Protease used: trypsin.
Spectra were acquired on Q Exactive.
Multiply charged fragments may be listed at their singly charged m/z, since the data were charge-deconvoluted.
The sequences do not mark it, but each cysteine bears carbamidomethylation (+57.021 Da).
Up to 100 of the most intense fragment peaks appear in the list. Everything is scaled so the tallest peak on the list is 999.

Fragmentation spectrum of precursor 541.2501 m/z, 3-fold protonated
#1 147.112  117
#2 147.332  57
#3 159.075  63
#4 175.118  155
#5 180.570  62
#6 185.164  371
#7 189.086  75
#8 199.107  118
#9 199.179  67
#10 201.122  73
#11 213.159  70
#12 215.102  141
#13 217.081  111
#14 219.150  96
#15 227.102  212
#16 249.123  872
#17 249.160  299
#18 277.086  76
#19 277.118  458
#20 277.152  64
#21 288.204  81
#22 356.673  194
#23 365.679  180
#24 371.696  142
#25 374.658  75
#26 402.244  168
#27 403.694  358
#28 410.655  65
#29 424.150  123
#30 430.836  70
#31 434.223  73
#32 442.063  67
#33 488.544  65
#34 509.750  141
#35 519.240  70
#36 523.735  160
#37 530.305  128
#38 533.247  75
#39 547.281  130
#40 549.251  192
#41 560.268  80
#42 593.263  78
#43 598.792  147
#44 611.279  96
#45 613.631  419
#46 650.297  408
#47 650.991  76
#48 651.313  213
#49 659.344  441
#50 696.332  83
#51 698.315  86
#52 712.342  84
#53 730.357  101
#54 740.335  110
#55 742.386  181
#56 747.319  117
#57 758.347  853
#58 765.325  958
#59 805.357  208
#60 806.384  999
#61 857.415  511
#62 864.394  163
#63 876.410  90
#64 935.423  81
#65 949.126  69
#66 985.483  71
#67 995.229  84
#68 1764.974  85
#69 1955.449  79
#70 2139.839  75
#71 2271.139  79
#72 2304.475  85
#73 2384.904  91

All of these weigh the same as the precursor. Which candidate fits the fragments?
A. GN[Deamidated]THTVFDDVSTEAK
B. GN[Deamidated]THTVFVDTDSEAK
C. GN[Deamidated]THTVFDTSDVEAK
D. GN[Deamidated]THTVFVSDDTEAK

GN[Deamidated]THTVFVDTDSEAK, option B.

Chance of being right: 90%
Fragment ions: 147.112 (y1 +K) | 434.223 (y4 +SEA) | 549.251 (y5 +D) | 650.297 (y6 +T) | 765.325 (y7 +D) | 864.394 (y8 +V) | 611.279 (b6) | 758.347 (b7 +F) | 857.415 (b8 +V) | 201.122 (y2-NH3) | 747.319 (y7-H2O) | 593.263 (b6-H2O) | 740.335 (b7-H2O)